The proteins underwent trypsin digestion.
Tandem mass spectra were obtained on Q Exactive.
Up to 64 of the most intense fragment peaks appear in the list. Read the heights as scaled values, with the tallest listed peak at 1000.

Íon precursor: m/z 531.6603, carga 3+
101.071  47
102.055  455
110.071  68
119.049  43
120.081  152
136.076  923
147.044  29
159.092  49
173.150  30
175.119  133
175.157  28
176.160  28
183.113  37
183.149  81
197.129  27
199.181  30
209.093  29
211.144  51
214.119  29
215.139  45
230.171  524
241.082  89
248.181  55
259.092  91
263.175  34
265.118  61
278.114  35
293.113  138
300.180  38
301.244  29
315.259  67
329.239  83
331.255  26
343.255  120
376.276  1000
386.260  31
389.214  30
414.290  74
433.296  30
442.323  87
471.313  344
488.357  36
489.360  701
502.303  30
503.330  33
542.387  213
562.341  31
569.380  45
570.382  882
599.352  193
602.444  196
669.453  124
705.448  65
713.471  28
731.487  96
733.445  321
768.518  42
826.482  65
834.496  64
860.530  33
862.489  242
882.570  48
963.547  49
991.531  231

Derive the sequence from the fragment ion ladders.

For precursor m/z 531.6603 and charge 3+: neutral mass 1591.959 Da.

The y ladder begins at 19.018 (water plus a proton) and is read from the C-terminus:
y1 376.276: +357.258 = K(+229.16)
y2 489.360: +113.084 = L/I
y3 602.444: +113.084 = L/I
y4 731.487: +129.043 = E
y5 860.530: +129.043 = E
Mass difference, last y ion to MH+: 732.44 = a stretch of undetermined residues

The b ions, taken from the N-terminus, build up from a proton (1.007):
b1 343.255: +342.248 = L/I with the terminal +229.16
b2 414.290: +71.035 = A
b3 471.313: +57.023 = G
b4 570.382: +99.069 = V
b5 733.445: +163.063 = Y
b6 862.489: +129.044 = E
b7 991.531: +129.042 = E
Delta (MH+ - H2O - last b): 583.42 = a stretch of undetermined residues

matched_peptide = [TMT6plex]-IAGVYEELLK[TMT6plex]; calculated_mass = 1591.959 Da. These steps cannot tell L from I.

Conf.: very strong, 99%
Explained peaks: 102.055 -> Imm-E, 136.076 -> Imm-Y, 230.171 -> whole tag, 241.082 -> internal-EE-H2O, 259.092 -> internal-EE, 265.118 -> internal-YE-CO, 293.113 -> internal-YE, 315.259 -> a1, 343.255 -> b1, 376.276 -> y1, 414.290 -> b2, 471.313 -> b3, 489.360 -> y2, 542.387 -> a4, 570.382 -> b4, 602.444 -> y3, 705.448 -> a5, 713.471 -> y4-H2O, 731.487 -> y4, 733.445 -> b5, 834.496 -> a6, 860.530 -> y5, 862.489 -> b6, 991.531 -> b7
Likely co-fragmented peptide: [TMT6plex]-VLQVVNLPIVDR [z=3] - 175.119 -> y1, 389.214 -> y3, 442.323 -> b2, 599.352 -> y5, 669.453 -> b4, 768.518 -> b5, 826.482 -> y7